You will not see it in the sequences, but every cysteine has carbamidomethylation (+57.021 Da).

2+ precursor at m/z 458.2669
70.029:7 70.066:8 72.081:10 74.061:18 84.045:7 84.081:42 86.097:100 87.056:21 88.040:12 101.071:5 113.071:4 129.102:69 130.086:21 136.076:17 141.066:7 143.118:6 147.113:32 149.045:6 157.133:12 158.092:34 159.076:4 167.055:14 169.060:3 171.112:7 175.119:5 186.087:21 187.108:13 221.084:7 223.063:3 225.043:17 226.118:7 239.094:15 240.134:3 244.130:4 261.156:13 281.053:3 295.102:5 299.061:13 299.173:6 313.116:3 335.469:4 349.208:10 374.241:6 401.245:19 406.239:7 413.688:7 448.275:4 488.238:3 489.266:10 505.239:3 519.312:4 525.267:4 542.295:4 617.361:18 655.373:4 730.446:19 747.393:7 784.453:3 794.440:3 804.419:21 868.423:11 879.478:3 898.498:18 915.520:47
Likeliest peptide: NALKDINK
Est. probability: 0.99
Calculated mass: 914.5185 Da
Share of listed intensity explained: 61%
Bonds covered: 7 of 7
Protein's organism: Flavobacterium johnsoniae
Matched peaks:
86.097,imm L/I
129.102,y1-H2O
915.520,precursor
84.081,imm K-NH3
158.092,a2
147.113,y1
87.056,a1
130.086,y1-NH3
186.087,b2
401.245,y7++
730.446,y6
617.361,y5
261.156,y2
88.040,imm D
489.266,y4
299.173,b3
374.241,y3
525.267,b5-NH3
542.295,b5
655.373,b6
244.130,y2-NH3
784.453,y7-NH3
169.060,b2-NH3

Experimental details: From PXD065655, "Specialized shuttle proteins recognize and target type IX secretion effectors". Species: Flavobacterium johnsoniae. Conditions of this sample: strain: CJ1827 (streptomycin-resistant derivative of ATCC 17061); material: cell lysate; medium: Casitone Yeast Extract (CYE); extract: anti-GFP co-immunoprecipitation after DSSO cross-linking. Digestion protease: trypsin. Mass spectrometer: Q Exactive Plus. Note that fragments of known charge are reported as if singly charged.